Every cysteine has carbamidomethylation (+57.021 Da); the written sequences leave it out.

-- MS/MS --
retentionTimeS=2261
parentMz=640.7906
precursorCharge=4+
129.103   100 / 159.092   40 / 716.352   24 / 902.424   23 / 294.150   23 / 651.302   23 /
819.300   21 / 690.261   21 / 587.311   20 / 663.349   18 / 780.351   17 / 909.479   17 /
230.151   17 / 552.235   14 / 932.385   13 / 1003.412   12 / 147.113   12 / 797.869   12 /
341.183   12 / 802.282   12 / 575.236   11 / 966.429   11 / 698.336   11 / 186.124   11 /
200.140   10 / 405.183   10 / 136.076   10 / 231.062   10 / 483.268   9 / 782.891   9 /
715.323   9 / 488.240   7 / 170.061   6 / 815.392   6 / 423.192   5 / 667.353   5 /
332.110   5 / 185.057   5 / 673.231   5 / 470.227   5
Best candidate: KDDTDDEIAKYDGKWEVEEM[+15.9949]K [high, 99%]
Calculated monoisotopic mass: 2559.1323 Da; From protein: Calnexin (CANX, P27824); Location: 90-110; Taxon: Homo sapiens; Neutral mass: 2559.133 Da; Residues whose order the peaks leave open: K1-D5, Y11-K14
Peak identities:
129.103  y1-H2O
159.092  immonium W
716.352  y6-CH4SO
902.424  y7-CH4SO
294.150  y2
651.302  y5
819.300  b7
690.261  b6
780.351  y6
230.151  y2-CH4SO
552.235  y4
932.385  b8
1003.412  b9
147.113  y1
797.869  b14²⁺
802.282  b7-NH3
575.236  b5
966.429  y7
186.124  int(GK)
200.140  int(AK)
405.183  y3-H2O
136.076  immonium Y
231.062  int(DD)
715.323  y11²⁺
488.240  y4-CH4SO
423.192  y3
332.110  int(DDT)
673.231  b6-NH3

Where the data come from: Source organism: Homo sapiens. Peptides were produced with trypsin as the protease. Fragmented using HCD.